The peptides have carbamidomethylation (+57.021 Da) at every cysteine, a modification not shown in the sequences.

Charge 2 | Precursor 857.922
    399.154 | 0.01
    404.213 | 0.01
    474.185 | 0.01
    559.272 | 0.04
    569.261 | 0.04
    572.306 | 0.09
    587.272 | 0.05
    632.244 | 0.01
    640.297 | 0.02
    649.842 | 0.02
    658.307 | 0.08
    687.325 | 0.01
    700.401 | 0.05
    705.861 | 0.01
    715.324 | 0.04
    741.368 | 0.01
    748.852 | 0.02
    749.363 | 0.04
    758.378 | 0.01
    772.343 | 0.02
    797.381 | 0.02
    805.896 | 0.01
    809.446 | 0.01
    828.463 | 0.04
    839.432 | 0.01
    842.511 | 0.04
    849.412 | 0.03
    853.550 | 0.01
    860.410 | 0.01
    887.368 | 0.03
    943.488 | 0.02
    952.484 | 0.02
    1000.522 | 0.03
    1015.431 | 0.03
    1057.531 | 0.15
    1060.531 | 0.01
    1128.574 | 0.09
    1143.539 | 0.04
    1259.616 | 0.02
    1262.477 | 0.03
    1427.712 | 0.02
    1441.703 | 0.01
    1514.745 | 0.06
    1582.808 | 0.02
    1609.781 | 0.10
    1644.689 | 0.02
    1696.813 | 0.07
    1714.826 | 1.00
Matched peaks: b4-H2O at 399.154; y5 at 404.213; b5 at 474.185; a6 at 559.272; b6-H2O at 569.261; y7 at 572.306; b6 at 587.272; b7-H2O at 640.297; y16++ at 649.842; b7 at 658.307; y8 at 700.401; b8 at 715.324; b18++ at 748.852; y18-NH3++ at 749.363; b9 at 772.343; y10 at 828.463; prec-NH3++ at 849.412; b10 at 887.368; y11 at 943.488; y12 at 1000.522; b12 at 1015.431; y13 at 1057.531; y14 at 1128.574; b13 at 1143.539; y17 at 1427.712; y18 at 1514.745; b19 at 1609.781; prec at 1714.826
Top hit: AESEGLAGGDGAKPAAGGLS
ID confidence: 99%
Theoretical neutral mass: 1713.8170 Da
Observed mass: 1713.829 Da

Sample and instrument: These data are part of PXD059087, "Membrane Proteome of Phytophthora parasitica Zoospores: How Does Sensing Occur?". The biological material was derived from Phytophthora nicotianae. Recorded for this sample: material: zoospore flagella membrane fraction; time: zoospore stage; medium: V8 liquid medium, then 2% water agar for 7 days, zoospores released in water; extract: membrane-enriched (Mem-PER), SDS-PAGE gel band in-gel tryptic digest. Proteins were cut into peptides with trypsin. What were the spectra measured on? timsTOF Pro.